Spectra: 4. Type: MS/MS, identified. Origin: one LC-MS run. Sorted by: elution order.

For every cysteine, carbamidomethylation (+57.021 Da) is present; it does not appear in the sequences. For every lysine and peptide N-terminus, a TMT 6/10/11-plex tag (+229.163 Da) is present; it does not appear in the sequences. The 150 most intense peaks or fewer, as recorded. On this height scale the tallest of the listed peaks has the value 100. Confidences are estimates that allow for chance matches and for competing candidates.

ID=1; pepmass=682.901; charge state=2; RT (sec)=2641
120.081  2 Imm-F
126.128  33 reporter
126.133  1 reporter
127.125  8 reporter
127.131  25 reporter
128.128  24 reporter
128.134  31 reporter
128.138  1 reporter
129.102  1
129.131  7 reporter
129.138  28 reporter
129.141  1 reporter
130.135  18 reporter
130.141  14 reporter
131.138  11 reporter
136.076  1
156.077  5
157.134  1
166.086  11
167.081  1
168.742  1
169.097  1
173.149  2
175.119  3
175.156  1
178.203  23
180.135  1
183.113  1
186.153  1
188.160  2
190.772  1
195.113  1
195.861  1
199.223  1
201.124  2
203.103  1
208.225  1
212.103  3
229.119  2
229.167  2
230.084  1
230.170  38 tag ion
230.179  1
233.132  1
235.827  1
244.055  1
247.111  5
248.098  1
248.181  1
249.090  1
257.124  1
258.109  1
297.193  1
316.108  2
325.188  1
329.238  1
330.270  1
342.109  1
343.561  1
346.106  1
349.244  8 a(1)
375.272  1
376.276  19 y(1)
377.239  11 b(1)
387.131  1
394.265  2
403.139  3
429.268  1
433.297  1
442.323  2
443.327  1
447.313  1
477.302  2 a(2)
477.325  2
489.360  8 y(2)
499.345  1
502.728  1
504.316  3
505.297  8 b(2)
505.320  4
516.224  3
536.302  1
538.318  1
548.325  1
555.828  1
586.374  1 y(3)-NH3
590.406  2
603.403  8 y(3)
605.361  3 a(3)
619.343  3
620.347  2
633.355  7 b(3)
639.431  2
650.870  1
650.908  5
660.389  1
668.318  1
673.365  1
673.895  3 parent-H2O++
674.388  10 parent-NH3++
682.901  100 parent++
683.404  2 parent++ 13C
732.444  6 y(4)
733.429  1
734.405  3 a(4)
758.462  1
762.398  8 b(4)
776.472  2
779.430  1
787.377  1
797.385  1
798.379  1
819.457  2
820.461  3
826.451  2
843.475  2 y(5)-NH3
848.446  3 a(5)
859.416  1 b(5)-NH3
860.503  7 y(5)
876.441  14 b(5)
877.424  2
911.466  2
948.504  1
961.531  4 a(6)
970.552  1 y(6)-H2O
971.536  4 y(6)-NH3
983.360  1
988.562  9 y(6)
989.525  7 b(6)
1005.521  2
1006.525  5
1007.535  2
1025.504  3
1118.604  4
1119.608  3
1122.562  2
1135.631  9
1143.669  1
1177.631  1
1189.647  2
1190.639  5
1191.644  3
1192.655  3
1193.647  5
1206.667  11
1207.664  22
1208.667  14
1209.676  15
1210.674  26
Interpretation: FQQENLK (99%)
Formula: C56[13C]8H103N13[15N]2O17
Taxon: Mus musculus
Stretches of unproven order: none

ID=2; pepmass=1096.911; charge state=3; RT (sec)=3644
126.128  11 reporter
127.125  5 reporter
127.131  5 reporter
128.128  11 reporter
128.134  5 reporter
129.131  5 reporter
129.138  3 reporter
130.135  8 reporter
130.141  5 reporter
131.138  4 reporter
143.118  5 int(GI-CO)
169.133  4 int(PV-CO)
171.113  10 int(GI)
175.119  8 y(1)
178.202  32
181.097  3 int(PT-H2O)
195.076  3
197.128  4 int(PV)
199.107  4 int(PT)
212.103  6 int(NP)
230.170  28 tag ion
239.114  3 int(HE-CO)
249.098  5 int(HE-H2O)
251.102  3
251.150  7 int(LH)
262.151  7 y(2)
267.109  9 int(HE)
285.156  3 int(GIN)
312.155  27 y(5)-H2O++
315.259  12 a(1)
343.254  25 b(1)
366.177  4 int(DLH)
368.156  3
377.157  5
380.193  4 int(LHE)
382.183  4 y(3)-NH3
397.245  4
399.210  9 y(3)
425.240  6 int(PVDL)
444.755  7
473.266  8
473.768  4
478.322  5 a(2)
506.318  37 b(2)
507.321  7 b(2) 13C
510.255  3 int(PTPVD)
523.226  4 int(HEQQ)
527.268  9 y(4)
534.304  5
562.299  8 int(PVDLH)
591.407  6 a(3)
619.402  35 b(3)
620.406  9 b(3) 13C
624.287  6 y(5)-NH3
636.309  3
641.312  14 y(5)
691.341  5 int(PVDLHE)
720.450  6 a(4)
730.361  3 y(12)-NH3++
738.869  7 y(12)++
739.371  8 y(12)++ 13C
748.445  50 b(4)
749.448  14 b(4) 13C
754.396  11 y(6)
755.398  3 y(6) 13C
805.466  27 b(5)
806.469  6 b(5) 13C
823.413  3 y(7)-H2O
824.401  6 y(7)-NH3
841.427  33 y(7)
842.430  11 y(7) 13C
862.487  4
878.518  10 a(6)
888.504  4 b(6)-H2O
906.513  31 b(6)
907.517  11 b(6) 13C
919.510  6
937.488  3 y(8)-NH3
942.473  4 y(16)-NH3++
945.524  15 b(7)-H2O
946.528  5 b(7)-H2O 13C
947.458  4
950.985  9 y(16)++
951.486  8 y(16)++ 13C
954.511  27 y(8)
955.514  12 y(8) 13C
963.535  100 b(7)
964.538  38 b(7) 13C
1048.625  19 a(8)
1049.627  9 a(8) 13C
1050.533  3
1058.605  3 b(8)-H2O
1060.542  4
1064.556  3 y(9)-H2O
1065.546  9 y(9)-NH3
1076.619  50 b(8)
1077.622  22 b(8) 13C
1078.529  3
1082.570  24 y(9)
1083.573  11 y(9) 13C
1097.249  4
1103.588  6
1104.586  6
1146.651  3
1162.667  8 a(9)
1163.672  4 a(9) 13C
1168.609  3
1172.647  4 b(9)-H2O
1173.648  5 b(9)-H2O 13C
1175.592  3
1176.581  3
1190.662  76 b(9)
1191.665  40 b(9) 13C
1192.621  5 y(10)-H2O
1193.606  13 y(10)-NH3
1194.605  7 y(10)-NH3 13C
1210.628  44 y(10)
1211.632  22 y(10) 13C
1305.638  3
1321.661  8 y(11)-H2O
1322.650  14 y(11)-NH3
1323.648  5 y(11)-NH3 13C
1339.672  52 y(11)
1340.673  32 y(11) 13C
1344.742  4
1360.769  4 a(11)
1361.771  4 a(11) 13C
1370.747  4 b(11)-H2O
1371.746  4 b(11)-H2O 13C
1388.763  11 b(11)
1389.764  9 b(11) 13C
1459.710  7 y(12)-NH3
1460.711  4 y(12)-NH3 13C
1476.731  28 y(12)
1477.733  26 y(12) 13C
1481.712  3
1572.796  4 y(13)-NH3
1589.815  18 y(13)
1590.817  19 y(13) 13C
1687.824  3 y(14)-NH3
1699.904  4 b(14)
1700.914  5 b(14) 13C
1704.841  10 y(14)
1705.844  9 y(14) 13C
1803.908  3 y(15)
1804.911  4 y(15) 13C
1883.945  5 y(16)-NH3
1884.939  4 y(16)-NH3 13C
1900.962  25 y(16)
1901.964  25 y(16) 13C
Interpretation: LYLEGTGINPTPVDLHEQQLSLNQHSR (99%)
Formula: C141[13C]4H231N40[15N]O46
Taxon: Mus musculus
Stretches of unproven order: P10-T11

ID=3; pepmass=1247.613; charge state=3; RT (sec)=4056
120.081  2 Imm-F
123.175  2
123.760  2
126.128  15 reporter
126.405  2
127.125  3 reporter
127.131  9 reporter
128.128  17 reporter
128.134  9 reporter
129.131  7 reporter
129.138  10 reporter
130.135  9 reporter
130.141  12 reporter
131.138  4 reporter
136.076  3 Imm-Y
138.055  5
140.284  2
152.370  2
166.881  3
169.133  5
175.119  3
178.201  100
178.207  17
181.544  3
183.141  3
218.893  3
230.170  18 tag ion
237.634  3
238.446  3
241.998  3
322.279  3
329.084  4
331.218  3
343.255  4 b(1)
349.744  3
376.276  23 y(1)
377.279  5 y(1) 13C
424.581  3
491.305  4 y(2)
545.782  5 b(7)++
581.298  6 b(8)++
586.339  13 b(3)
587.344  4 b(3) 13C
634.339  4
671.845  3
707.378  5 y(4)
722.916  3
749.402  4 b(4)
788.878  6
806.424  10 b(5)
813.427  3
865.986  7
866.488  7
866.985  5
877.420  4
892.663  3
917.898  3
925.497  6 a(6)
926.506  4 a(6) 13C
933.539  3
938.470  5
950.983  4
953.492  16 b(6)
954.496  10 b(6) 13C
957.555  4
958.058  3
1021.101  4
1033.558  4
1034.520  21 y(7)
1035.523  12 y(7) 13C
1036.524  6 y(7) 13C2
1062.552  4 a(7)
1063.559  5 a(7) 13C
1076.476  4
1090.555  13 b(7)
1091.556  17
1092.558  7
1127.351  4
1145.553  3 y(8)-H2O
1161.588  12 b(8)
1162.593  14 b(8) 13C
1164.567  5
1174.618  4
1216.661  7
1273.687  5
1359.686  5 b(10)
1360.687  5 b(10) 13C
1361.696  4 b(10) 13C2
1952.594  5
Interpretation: LQDYGFHAPTM(ox)SWPVAGTLM(ox)IEPTESEDK (90%)
Formula: C161[13C]8H256N36[15N]2O53S2
Taxon: Mus musculus
Stretches of unproven order: Q2-D3, P9-T10, M11-E22, P23-E25, S26-E27

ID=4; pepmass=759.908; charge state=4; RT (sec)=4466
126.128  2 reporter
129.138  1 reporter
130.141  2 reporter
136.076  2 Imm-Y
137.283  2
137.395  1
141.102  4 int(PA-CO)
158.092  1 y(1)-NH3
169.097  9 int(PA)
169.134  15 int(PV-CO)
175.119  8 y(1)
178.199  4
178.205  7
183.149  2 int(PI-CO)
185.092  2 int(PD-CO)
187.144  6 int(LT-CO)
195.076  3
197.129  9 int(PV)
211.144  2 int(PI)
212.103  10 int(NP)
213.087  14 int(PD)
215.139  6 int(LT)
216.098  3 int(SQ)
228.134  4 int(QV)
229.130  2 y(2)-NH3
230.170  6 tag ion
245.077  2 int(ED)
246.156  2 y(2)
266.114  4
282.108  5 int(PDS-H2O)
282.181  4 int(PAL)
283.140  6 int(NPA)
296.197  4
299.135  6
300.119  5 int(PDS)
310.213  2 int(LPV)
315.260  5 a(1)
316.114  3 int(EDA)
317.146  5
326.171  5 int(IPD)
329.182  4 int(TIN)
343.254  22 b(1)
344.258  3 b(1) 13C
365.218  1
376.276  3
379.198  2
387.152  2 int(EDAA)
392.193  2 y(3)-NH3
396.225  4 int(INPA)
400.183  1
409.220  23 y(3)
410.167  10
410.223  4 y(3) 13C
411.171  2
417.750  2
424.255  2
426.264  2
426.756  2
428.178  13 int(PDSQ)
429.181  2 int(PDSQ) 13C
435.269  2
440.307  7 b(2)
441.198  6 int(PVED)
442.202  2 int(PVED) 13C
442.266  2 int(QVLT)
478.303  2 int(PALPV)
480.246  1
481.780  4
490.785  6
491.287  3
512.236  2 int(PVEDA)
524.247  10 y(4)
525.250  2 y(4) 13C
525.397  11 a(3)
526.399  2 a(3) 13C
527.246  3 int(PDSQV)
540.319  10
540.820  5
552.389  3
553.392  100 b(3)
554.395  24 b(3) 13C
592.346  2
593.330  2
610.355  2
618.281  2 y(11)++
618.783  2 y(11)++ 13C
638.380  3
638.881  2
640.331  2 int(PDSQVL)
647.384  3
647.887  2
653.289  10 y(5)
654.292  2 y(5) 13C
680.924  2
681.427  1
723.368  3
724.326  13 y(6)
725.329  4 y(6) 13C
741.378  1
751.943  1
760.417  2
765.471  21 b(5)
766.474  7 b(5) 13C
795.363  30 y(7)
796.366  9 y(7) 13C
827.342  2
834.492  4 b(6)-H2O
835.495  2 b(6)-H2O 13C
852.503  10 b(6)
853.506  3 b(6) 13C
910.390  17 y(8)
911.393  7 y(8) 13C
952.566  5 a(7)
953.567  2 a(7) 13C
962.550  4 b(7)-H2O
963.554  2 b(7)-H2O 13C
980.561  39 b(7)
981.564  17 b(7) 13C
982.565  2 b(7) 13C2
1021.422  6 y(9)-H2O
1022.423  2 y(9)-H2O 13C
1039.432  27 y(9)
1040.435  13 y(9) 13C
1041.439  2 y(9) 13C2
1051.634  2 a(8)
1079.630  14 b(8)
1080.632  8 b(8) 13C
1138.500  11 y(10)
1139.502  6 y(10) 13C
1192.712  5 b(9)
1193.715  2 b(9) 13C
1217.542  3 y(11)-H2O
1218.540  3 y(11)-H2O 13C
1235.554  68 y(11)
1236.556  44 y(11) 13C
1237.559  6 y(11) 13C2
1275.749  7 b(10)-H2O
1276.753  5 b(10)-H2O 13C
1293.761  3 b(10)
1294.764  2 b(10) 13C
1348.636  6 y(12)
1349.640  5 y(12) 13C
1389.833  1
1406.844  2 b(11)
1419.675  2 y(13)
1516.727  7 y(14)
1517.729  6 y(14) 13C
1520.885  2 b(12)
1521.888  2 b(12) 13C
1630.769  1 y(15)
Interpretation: LPIPDSQVLTINPALPVEDAAEDYAR (99%)
Formula: C133[13C]4H219N32[15N]O44
Taxon: Mus musculus
Stretches of unproven order: P4-D5

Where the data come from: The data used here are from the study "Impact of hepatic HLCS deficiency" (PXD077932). The sample comes from Mus musculus. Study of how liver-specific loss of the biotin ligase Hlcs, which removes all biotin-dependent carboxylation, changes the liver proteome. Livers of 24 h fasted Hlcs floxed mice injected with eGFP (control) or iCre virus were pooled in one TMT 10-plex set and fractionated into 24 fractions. Experimental condition: run type: fraction series; material: liver; genotype: Hlcs floxed; time: 24 h fasted; tmt mix: eGFP-injected control and iCre-injected Hlcs liver knockout; fraction: 5. The digestion used trypsin. Precursors were fragmented using HCD; instrument: Orbitrap Fusion Lumos.